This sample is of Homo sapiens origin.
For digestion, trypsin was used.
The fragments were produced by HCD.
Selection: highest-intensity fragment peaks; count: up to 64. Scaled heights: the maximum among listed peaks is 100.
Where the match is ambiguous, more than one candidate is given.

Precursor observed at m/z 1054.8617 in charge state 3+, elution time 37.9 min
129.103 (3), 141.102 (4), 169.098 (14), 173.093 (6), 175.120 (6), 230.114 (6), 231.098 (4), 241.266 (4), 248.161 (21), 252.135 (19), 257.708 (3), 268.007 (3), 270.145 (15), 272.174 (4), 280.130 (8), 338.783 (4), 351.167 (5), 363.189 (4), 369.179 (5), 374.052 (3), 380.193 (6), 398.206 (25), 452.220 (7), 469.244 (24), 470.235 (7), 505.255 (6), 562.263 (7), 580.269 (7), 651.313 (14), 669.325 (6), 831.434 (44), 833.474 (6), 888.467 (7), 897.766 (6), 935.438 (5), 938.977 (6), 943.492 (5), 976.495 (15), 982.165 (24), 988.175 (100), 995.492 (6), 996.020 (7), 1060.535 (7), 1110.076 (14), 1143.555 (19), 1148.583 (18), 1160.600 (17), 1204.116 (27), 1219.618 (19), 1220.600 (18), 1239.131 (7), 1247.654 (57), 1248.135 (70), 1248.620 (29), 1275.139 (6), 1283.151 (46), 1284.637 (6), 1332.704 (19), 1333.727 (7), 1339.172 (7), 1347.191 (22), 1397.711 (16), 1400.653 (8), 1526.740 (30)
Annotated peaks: 129.103 = y(1)-H2O+ | 141.102 = AP-CO internal | 169.098 = AP internal | 173.093 = a(2)+ | 230.114 = TQ internal | 248.161 = y(2)+ | 270.145 = a(3)+ | 280.130 = b(3)-H2O+ | 351.167 = b(4)-H2O+ | 363.189 = y(3)+ | 369.179 = b(4)+ | 398.206 = PATQ internal | 452.220 = b(5)-H2O+ | 469.244 = PATQA internal | 580.269 = b(6)-H2O+ | 651.313 = b(7)-H2O+ | 669.325 = b(7)+ | 833.474 = y(8)+ | 938.977 = y(18)++ | 988.175 = y(29)+++ | 1110.076 = y(21)++ | 1148.583 = y(11)+ | 1160.600 = y(22)++ | 1204.116 = y(23)++ | 1219.618 = y(12)+ | 1220.600 = b(24)-H2O++ | 1239.131 = y(24)-NH3++ | 1283.151 = y(25)++ | 1332.704 = y(13)+ | 1347.191 = y(26)++ | 1397.711 = y(27)++
Peptide call: EAPATQASSTTQLTDTQVLAAEN[Deamidated]KSLAADTK
How sure: 99%
Modifications: deamidation on N23; Monoisotopic mass: 3161.5576 Da; Share of listed intensity explained: 54%; Protein match: Melanoma-associated antigen D2 (MAGED2, Q9UNF1); Protein positions: 77-107; Protein's organism: Homo sapiens